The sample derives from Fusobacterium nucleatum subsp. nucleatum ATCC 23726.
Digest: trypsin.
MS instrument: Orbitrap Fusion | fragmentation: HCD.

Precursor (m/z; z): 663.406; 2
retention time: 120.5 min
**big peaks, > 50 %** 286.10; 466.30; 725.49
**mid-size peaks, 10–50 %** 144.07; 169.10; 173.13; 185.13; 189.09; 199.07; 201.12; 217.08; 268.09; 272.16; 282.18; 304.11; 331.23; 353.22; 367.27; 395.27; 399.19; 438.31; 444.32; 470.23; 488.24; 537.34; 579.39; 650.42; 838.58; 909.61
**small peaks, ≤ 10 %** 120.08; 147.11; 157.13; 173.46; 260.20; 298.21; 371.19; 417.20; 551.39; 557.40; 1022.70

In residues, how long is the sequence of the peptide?
The peptide has 13 residues.

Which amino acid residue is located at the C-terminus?
Lysine, i.e. K.

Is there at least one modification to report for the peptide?
No, none to report.

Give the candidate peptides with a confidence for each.
DTSLAIPAILALK [high, 99%]

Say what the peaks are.
y1 (147.11), y2 (260.20), y3 (331.23), y4 (444.32), y5 (557.40), y7 (725.49), y8 (838.58), y9 (909.61), y10 (1022.70), b2 (217.08), b3 (304.11), b4 (417.20), b5 (488.24), b2-H2O (199.07), b3-H2O (286.10), b4-H2O (399.19), b5-H2O (470.23), a2 (189.09), int. LA-CO (157.13), int. PA (169.10), int. SL-CO (173.13), int. LA (185.13), int. SL (201.12), int. SLA (272.16), int. AIP (282.18), int. LAI (298.21), int. AIPA (353.22), int. LAIP (395.27), int. PAILA (466.30), int. PAILAL (579.39)